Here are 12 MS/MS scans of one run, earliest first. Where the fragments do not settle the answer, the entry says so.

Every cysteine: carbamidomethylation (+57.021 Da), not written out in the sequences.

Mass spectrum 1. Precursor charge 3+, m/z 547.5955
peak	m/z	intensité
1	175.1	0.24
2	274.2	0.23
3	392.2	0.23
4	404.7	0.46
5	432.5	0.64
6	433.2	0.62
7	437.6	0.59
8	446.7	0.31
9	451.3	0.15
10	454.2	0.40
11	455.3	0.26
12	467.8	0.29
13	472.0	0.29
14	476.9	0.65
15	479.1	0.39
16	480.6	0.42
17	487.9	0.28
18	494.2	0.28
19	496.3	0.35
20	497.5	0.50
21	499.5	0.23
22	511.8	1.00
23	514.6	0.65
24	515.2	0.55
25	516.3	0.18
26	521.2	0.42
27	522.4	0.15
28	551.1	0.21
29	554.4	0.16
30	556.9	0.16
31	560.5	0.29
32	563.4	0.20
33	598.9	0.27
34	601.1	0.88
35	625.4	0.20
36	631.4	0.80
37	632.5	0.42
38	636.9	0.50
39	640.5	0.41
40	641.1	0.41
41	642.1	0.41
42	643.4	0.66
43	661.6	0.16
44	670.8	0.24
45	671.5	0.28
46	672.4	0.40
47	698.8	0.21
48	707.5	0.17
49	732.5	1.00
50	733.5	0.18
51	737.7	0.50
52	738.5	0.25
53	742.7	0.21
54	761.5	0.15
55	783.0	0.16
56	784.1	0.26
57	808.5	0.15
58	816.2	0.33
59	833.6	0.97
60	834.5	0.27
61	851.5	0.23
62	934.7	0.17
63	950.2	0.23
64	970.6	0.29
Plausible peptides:
1. RAPWCHTTNS(+27.99)QVR [0.80]
Ions assigned: [(175.1, "y1"), (274.2, "y2"), (404.7, "b6++"), (631.4, "y5"), (632.5, "y5 M+1"), (671.5, "b5"), (707.5, "y11++"), (732.5, "y6"), (733.5, "y6 M+1"), (808.5, "b6"), (833.6, "y7"), (834.5, "y7 M+1"), (970.6, "y8")]

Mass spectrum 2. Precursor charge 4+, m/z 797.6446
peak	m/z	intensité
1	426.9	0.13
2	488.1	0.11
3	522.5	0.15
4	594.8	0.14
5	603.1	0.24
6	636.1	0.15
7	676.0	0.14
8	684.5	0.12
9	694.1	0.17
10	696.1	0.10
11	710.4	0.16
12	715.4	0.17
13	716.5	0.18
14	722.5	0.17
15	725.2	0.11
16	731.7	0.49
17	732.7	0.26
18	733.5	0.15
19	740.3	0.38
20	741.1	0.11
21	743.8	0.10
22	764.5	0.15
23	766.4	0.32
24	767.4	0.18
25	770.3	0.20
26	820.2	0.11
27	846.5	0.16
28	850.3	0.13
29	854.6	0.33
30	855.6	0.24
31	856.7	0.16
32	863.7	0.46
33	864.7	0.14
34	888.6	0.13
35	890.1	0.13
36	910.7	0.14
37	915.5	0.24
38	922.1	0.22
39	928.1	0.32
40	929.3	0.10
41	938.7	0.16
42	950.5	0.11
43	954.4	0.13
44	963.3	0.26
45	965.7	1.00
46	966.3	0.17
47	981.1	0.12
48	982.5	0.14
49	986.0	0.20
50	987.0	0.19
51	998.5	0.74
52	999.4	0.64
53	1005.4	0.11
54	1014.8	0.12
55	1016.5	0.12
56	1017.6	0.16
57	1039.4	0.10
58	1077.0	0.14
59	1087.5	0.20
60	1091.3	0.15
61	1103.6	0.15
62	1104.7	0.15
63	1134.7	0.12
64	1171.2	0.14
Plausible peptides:
1. GHVLFRPTVSQQQSCPTCSTSLLNGHFK picked at isotope +1 [0.85]
Species: Homo sapiens
Ions assigned: [(488.1, "y4"), (676.0, "b12++"), (710.4, "b6"), (715.4, "y6"), (731.7, "y13++"), (740.3, "b13++"), (854.6, "b15-H2O++ or y15++"), (863.7, "b15++"), (915.5, "y8"), (998.5, "y26+++"), (1016.5, "y9"), (1103.6, "y10")]

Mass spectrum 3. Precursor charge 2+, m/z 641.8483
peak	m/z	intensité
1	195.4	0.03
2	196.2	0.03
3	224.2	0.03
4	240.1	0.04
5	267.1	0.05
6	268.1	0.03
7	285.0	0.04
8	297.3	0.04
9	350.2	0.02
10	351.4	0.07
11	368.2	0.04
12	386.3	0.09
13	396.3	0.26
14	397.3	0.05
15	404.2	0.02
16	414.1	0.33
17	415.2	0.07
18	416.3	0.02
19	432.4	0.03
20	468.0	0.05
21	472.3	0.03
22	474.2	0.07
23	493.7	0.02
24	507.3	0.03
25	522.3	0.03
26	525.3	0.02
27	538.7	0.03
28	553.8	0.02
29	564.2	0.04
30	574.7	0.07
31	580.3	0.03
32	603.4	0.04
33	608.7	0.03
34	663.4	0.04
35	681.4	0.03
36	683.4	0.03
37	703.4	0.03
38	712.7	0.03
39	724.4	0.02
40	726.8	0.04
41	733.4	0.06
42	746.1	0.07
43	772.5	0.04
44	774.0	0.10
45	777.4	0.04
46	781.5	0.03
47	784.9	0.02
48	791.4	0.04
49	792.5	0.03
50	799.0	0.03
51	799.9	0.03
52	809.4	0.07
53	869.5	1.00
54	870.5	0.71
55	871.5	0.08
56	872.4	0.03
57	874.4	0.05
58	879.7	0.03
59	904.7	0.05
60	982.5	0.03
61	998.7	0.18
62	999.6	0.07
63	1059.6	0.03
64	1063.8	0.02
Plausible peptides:
1. (+27.99)-AGKEPGLQIWR [0.70]
2. AGK(+27.99)EPGLQIWR [0.10]
The doubt is over which residue is modified.
Ions assigned (best match): [(267.1, "b3-H2O"), (386.3, "a4"), (396.3, "b4-H2O"), (414.1, "b4"), (415.2, "b4 M+1"), (474.2, "y3"), (663.4, "b7-H2O"), (681.4, "b7"), (772.5, "y6"), (791.4, "b8-H2O"), (809.4, "b8"), (869.5, "y7"), (870.5, "y7 M+1"), (998.7, "y8"), (999.6, "y8 M+1")]

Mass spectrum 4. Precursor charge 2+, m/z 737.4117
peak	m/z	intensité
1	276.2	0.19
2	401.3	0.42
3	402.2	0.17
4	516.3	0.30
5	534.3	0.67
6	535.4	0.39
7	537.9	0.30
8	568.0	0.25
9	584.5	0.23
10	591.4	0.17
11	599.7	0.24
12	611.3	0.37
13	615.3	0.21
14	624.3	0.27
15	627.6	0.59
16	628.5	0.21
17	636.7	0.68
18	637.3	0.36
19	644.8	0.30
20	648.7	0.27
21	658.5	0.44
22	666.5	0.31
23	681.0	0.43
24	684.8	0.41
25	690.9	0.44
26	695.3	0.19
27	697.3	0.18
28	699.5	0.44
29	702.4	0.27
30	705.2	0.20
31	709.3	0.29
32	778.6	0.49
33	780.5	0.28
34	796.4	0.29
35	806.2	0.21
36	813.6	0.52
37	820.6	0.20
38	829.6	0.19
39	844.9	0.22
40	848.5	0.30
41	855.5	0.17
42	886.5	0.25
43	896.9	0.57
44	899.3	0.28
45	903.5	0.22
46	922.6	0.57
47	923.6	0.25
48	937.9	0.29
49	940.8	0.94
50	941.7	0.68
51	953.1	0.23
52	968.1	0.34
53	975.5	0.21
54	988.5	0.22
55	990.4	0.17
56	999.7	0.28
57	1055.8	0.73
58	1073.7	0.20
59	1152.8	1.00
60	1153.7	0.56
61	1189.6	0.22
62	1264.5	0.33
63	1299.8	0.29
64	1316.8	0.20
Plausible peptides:
1. (+27.99)-RHPDLSIPELLR [0.80]
Ions assigned: [(401.3, "y3 or b3-H2O"), (516.3, "b4-H2O"), (534.3, "b4"), (627.6, "y5"), (628.5, "y5 M+1"), (829.6, "b7-H2O"), (940.8, "y8"), (941.7, "y8 M+1"), (1055.8, "y9"), (1073.7, "b9"), (1152.8, "y10"), (1153.7, "y10 M+1"), (1299.8, "b11")]

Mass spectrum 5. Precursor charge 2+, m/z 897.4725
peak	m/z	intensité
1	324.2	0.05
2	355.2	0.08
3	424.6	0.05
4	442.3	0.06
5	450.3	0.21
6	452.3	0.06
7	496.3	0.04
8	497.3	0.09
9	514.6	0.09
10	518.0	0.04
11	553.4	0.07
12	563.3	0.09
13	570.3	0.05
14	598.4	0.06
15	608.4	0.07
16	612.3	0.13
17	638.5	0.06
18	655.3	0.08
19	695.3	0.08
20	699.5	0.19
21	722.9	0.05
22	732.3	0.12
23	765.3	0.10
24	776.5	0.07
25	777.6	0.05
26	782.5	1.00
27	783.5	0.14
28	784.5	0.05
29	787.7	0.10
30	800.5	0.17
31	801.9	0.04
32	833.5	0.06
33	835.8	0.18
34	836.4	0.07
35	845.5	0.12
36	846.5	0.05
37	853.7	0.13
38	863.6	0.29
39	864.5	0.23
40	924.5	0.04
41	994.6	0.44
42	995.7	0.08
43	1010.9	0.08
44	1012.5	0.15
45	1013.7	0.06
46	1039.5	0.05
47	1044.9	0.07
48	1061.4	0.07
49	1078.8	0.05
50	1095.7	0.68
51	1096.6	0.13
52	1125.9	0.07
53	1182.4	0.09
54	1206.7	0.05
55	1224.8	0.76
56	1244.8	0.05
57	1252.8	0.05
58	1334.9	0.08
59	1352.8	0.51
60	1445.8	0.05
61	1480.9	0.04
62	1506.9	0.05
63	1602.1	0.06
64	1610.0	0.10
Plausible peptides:
1. SPEQQET(-18.01)VLDGNLIIR [0.55]
2. SPEQQETVLD(-18.01)GNLIIR [0.30]
The doubt is over which residue is modified.
Species: Homo sapiens
Ions assigned (best match): [(442.3, "b4"), (496.3, "y4-H2O"), (497.3, "y4-NH3"), (514.6, "y4"), (553.4, "b5-NH3"), (570.3, "b5"), (699.5, "b6"), (732.3, "y13-H2O++"), (765.3, "b7-NH3"), (782.5, "b7"), (783.5, "b7 M+1"), (800.5, "y7"), (863.6, "b8-H2O"), (994.6, "b9"), (995.7, "b9 M+1"), (1012.5, "y9"), (1013.7, "y9 M+1"), (1078.8, "y10-NH3"), (1095.7, "y10"), (1096.6, "y10 M+1"), (1206.7, "y11-H2O"), (1224.8, "y11"), (1252.8, "a12"), (1334.9, "y12-H2O"), (1352.8, "y12"), (1480.9, "y13"), (1506.9, "b14"), (1602.1, "b15-H2O"), (1610.0, "y14")]

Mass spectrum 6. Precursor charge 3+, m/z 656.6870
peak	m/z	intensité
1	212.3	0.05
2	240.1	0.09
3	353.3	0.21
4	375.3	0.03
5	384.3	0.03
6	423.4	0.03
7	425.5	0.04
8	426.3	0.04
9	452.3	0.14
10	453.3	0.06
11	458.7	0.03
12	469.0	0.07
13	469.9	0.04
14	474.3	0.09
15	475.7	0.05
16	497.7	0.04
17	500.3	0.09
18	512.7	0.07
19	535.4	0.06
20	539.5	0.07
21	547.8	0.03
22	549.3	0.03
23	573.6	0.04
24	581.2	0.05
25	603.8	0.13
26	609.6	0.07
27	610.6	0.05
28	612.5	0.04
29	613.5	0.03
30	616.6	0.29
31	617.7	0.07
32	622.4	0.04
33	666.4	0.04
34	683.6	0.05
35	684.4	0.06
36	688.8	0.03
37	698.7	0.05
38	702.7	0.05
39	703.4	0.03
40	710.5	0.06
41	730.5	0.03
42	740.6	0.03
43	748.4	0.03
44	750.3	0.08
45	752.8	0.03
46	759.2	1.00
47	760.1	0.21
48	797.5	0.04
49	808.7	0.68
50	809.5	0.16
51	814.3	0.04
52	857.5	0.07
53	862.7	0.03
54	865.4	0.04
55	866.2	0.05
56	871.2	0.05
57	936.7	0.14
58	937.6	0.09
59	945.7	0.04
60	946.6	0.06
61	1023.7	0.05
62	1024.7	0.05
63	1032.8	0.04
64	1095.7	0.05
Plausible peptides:
1. (+27.99)-NPLVWVHASPEHVVVTR [0.85]
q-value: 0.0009
Species: Homo sapiens
Ions assigned: [(240.1, "b2"), (353.3, "b3"), (375.3, "y3"), (452.3, "b4"), (469.0, "y8++"), (474.3, "y4"), (500.3, "y13-H2O+++"), (616.6, "y11++"), (710.5, "y6"), (759.2, "y13++"), (797.5, "b14++"), (808.7, "y14++"), (857.5, "b7-NH3"), (936.7, "y8"), (937.6, "y8 M+1"), (1023.7, "y9")]

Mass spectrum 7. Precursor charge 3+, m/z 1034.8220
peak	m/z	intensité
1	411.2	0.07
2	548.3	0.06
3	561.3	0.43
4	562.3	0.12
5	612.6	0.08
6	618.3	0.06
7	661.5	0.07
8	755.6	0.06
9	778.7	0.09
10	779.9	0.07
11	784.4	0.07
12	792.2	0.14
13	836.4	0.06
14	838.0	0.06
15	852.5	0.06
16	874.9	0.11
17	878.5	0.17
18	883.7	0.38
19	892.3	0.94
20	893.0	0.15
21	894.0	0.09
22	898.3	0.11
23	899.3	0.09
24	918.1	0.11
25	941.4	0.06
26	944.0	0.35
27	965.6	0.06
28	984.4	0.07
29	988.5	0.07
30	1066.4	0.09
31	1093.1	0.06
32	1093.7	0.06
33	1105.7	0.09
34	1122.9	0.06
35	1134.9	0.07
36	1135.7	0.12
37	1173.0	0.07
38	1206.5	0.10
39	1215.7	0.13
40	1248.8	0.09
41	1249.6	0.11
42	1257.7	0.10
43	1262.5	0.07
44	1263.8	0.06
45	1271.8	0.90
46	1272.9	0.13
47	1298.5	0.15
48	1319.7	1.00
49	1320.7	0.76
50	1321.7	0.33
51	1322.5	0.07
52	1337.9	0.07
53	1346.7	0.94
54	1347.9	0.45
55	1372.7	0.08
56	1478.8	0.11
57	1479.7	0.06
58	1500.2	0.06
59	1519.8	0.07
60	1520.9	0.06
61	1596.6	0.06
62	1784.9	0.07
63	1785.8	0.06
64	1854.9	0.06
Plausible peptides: no reliable match

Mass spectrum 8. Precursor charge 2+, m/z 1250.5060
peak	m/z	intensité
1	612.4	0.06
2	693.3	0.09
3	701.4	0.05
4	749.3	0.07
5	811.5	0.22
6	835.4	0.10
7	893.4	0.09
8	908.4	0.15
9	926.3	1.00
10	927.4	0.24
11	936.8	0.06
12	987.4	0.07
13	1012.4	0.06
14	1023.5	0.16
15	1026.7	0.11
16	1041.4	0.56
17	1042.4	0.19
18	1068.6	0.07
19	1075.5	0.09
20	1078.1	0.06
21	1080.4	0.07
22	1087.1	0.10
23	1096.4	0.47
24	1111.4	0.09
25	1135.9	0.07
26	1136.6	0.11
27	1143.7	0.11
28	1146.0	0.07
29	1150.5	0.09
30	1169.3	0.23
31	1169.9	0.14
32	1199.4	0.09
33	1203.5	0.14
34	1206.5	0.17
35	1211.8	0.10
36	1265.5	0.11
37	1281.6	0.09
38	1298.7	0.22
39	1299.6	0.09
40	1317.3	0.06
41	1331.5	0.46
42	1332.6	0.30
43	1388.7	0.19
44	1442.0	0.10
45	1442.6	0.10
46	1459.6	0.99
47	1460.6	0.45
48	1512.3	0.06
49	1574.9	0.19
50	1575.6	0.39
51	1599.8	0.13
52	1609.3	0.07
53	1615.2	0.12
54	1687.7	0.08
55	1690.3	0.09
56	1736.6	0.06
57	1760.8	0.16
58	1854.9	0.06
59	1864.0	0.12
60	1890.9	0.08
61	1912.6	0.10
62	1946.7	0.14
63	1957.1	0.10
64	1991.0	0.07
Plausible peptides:
1. EVVS(-18.01)LTEACCAEGADPDCYDTR [0.35]
2. EVVSLTE(-18.01)ACCAEGADPDCYDTR [0.30]
3. EVVSLT(-18.01)EACCAEGADPDCYDTR [0.20]
The doubt is over which residue is modified.
Species: Homo sapiens
Ions assigned (best match): [(811.5, "b8"), (908.4, "y7-H2O"), (926.3, "y7"), (927.4, "y7 M+1"), (1023.5, "y8-H2O"), (1041.4, "y8"), (1042.4, "y8 M+1"), (1078.1, "y19-H2O++"), (1087.1, "y19++"), (1136.6, "y20++"), (1281.6, "y11-NH3"), (1298.7, "y11"), (1299.6, "y11 M+1"), (1331.5, "b12"), (1332.6, "b12 M+1"), (1388.7, "b13"), (1459.6, "b14"), (1460.6, "b14 M+1"), (1574.9, "b15"), (1760.8, "y15"), (1946.7, "b18"), (1991.0, "y17")]

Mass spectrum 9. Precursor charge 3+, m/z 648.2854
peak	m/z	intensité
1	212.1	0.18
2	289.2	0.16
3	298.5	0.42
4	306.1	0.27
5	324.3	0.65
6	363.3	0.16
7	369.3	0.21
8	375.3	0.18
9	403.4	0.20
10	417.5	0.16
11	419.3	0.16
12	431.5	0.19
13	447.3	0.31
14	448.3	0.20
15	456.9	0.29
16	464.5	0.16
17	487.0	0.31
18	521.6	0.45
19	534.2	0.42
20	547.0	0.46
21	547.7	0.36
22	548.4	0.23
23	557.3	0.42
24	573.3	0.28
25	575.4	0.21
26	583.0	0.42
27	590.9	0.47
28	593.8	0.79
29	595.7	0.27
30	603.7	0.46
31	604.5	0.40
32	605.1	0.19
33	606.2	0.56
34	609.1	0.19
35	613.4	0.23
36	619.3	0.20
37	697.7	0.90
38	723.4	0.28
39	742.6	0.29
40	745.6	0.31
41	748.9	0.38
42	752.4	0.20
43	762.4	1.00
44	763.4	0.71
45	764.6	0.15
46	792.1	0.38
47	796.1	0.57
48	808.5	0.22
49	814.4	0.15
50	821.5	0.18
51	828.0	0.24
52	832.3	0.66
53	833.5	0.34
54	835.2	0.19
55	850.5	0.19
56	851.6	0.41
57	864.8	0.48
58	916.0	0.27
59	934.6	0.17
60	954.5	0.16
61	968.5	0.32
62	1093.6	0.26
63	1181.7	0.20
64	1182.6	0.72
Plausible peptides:
1. (+27.99)-FLCTGGVSPYADPNTCR [0.35]
Ions assigned: [(289.2, "b2"), (324.3, "y5++"), (419.3, "y3-NH3"), (547.0, "b10-H2O++ or y9++"), (590.9, "y10++"), (697.7, "y13++ or b13++"), (762.4, "y6"), (796.1, "b15-H2O++"), (828.0, "y15++"), (833.5, "y7"), (850.5, "b8"), (1093.6, "y9"), (1181.7, "b11")]

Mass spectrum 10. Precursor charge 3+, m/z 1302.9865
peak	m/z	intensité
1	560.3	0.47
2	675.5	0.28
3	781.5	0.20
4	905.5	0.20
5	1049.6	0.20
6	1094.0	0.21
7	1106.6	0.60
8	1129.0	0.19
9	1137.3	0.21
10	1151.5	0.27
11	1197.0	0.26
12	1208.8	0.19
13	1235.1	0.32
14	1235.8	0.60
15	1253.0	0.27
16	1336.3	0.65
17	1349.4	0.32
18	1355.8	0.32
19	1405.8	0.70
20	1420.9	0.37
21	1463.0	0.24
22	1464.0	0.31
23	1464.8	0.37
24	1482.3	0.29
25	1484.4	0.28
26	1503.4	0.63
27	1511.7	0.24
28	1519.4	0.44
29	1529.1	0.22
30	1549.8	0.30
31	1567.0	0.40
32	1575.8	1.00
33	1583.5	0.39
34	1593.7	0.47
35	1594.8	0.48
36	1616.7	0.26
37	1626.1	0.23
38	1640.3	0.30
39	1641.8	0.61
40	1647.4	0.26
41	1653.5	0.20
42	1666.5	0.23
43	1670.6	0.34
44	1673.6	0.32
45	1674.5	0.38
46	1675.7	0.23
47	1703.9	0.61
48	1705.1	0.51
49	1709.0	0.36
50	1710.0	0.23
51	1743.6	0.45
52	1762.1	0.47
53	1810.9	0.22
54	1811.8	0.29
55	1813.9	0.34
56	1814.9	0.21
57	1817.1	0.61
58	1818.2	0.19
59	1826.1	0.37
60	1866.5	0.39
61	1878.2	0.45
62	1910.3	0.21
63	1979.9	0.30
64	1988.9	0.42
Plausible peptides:
1. NAAEN(+0.98)GAIQNLIKEEAFLGITDEKTEGQFVDLTGNR [0.50]
2. NAAENGAIQNLIKEEAFLGITDEKTEGQFVDLTGNR picked at isotope +1 [0.15]
3. NAAENGAIQN(+0.98)LIKEEAFLGITDEKTEGQFVDLTGNR [0.05]
4. NAAENGAIQ(+0.98)NLIKEEAFLGITDEKTEGQFVDLTGNR [0.05]
Ions assigned (best match): [(560.3, "y5"), (675.5, "y6"), (905.5, "y16++"), (1049.6, "b20++ or y9"), (1094.0, "y29+++"), (1106.6, "y10"), (1235.8, "y11"), (1349.4, "y24++"), (1405.8, "y25++"), (1464.8, "y13"), (1519.4, "y27++"), (1583.5, "y28++"), (1593.7, "y14"), (1594.8, "y14 M+1"), (1616.7, "b30++"), (1640.3, "y29++"), (1666.5, "y30-H2O++"), (1674.5, "b31++"), (1675.7, "y30++"), (1703.9, "y31++"), (1709.0, "y15"), (1710.0, "y15 M+1"), (1826.1, "y33++"), (1979.9, "y18")]

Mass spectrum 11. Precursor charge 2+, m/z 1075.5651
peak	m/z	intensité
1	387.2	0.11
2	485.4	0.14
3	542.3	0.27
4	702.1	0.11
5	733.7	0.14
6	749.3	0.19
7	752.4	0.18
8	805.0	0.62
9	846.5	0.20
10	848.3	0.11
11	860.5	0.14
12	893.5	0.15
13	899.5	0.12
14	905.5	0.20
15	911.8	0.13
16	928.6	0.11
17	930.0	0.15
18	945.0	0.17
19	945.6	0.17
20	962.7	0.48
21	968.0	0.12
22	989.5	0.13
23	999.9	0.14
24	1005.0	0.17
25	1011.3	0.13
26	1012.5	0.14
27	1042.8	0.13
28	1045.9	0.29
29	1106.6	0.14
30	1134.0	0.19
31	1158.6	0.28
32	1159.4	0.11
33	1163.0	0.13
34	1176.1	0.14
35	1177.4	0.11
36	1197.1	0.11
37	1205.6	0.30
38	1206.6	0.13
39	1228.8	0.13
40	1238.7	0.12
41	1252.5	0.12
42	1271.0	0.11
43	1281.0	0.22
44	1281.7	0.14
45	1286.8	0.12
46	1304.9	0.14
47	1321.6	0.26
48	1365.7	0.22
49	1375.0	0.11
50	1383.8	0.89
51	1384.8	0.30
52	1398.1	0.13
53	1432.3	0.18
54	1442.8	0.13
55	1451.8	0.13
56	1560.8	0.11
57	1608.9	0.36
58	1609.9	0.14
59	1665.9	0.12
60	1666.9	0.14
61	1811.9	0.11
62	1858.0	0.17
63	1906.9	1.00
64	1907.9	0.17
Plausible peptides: not identified

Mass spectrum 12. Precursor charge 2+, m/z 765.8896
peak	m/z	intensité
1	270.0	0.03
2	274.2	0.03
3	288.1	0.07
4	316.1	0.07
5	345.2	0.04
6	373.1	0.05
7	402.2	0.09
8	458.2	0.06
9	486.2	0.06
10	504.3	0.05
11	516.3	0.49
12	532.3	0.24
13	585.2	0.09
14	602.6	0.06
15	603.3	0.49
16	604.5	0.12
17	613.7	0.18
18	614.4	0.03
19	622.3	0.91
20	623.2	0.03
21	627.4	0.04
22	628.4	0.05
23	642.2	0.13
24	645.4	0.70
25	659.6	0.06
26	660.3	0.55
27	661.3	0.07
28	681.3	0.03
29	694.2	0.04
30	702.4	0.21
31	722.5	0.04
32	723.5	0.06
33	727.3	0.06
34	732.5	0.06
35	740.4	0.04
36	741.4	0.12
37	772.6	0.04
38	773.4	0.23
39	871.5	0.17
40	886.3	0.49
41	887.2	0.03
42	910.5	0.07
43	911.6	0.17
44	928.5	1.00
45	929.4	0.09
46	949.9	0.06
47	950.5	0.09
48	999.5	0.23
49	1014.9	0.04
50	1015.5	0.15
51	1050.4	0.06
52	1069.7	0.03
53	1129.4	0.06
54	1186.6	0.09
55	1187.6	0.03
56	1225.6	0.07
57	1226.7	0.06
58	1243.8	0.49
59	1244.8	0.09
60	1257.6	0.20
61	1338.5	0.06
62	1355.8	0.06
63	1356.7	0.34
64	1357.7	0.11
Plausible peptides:
1. (+27.99)-VCPFAGILENGAVR [0.90]
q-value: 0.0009
Species: Homo sapiens
Ions assigned: [(270.0, "b2-H2O"), (274.2, "y2"), (288.1, "b2"), (345.2, "y3"), (402.2, "y4"), (504.3, "a4"), (516.3, "y5"), (532.3, "b4"), (585.2, "b5-H2O"), (603.3, "b5"), (622.3, "y12++"), (627.4, "y6-H2O"), (642.2, "b6-H2O"), (645.4, "y6"), (660.3, "b6"), (661.3, "b6 M+1"), (702.4, "y13++"), (740.4, "y7-H2O"), (741.4, "y7-NH3"), (773.4, "b7"), (871.5, "y8"), (886.3, "b8"), (887.2, "b8 M+1"), (910.5, "y9-H2O"), (911.6, "y9-NH3"), (928.5, "y9"), (929.4, "y9 M+1"), (999.5, "y10"), (1015.5, "b9"), (1186.6, "b11"), (1187.6, "b11 M+1"), (1225.6, "y12-H2O"), (1243.8, "y12"), (1244.8, "y12 M+1"), (1257.6, "b12"), (1356.7, "b13"), (1357.7, "b13 M+1")]

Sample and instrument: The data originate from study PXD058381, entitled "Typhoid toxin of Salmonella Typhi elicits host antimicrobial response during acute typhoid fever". Sample: Homo sapiens. Experimental condition: material: blood plasma, immunodepleted of 14 abundant proteins. Digestion protease: trypsin. For these measurements the instrument was LTQ Orbitrap Elite and fragmentation was done by CID. Fragment tolerance: 0.5 m/z.